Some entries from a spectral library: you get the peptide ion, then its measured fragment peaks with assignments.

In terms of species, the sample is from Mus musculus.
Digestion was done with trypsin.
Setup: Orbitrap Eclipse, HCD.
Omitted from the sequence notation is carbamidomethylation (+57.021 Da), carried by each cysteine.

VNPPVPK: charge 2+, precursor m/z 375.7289
70.065,"771"(immonium P) 72.081,"1000"(immonium V) 74.060,"184" 84.044,"220" 84.081,"433"(immonium K-NH3)
86.096,"823" 100.076,"276" 102.055,"187" 110.060,"134" 110.071,"408"
120.081,"165" 127.087,"177" 129.102,"528"(y1-H2O) 130.086,"125"(y1-NH3) 136.076,"193"
145.097,"229" 147.113,"161"(y1) 169.097,"309" 175.119,"595" 186.124,"131"(a2)
187.144,"238" 195.113,"108" 197.092,"254"(b2-NH3) 197.128,"145" 214.119,"221"(b2)
215.139,"127" 244.166,"671"(y2) 269.173,"258"(y5++) 282.672,"131" 291.185,"256"
294.181,"492"(internal PPV) 309.167,"153" 355.707,"239" 402.710,"109" 411.223,"114"
420.228,"370" 440.287,"186"(y4) 476.770,"390" 527.293,"128" 537.339,"813"(y5)
Confidence: highly likely, 95%

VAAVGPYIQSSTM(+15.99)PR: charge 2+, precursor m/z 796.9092
129.102,"490" 130.086,"192" 136.075,"155"(immonium Y) 143.118,"244"(a2) 147.113,"255"
157.097,"159" 171.112,"593"(b2) 181.634,"562" 226.119,"194" 233.129,"205"
242.150,"766"(b3) 246.181,"164" 261.123,"194" 272.170,"174"(y2) 299.173,"179"(internal AAVG)
318.145,"279"(internal GPY) 598.294,"279"(y10++) 599.351,"635" 600.354,"675" 630.322,"199"(y6-CH4SO)
651.292,"266" 689.112,"161" 694.320,"439"(y6) 710.786,"190" 712.436,"190"
713.440,"237" 715.004,"170" 722.607,"495" 756.007,"245" 758.380,"458"(y7-CH4SO)
822.375,"550"(y7) 871.463,"215"(y8-CH4SO) 906.525,"178" 907.519,"351" 935.461,"343"(y8)
1131.580,"617"(y10-CH4SO) 1188.601,"1000"(y11-CH4SO) 1195.581,"298"(y10) 1236.653,"156" 1252.599,"512"(y11)
Confidence: almost certain, 99%

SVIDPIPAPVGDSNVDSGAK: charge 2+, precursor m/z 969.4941
129.102,"88"(y1-H2O) 141.102,"70" 159.112,"349"(a2) 169.097,"77"(b2-H2O) 169.133,"114"(internal PV-CO)
183.149,"293"(internal PI-CO) 185.092,"56"(internal DP-CO) 187.107,"321"(b2) 197.128,"62"(internal PV) 211.144,"140"(internal PI)
213.087,"93"(internal DP) 255.170,"63" 266.151,"66"(internal PAP) 298.176,"101" 326.171,"169"(internal IDP)
362.205,"134"(y4) 369.175,"77"(internal PVGD) 379.233,"66"(internal PIPA) 381.177,"60" 397.207,"81"(b4-H2O)
415.220,"134"(b4) 477.230,"89"(y5) 483.282,"78" 494.264,"107"(b5-H2O) 512.272,"214"(b5)
573.276,"450"(y12++) 625.355,"87"(b6) 657.320,"164"(y14++) 777.374,"255"(y8) 784.346,"148"
892.402,"62"(y9) 949.422,"397"(y10) 952.438,"118" 1048.493,"85"(y11) 1145.542,"696"(y12)
1216.581,"107"(y13) 1295.626,"66"(y14-H2O) 1313.632,"1000"(y14) 1314.615,"64" 1523.767,"81"(y16)
Confidence: almost certain, 99%

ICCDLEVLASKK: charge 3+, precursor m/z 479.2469
102.055,"165"(immonium E) 110.071,"190" 120.080,"197" 129.102,"738"(y1-H2O) 130.086,"168"(y1-NH3)
136.075,"259" 143.118,"812" 147.112,"281"(y1) 157.133,"269" 175.119,"258"
178.053,"382" 181.657,"293" 209.971,"220" 210.025,"1000" 212.021,"360"
216.135,"160" 242.186,"296" 274.120,"134"(b2) 362.240,"158"(y3) 411.223,"144"
433.277,"418"(y4) 436.098,"219"(internal CCD) 439.229,"159" 452.256,"133" 531.308,"250"
546.362,"389"(y5) 549.179,"330"(b4) 567.290,"662" 581.815,"140"(y10++) 626.366,"183"
645.430,"235"(y6) 661.826,"261"(y11++) 687.372,"171" 688.384,"469" 700.415,"168"
727.410,"265" 755.406,"502" 787.437,"438" 791.309,"151"(b6) 827.497,"130"
Confidence: almost certain, 99%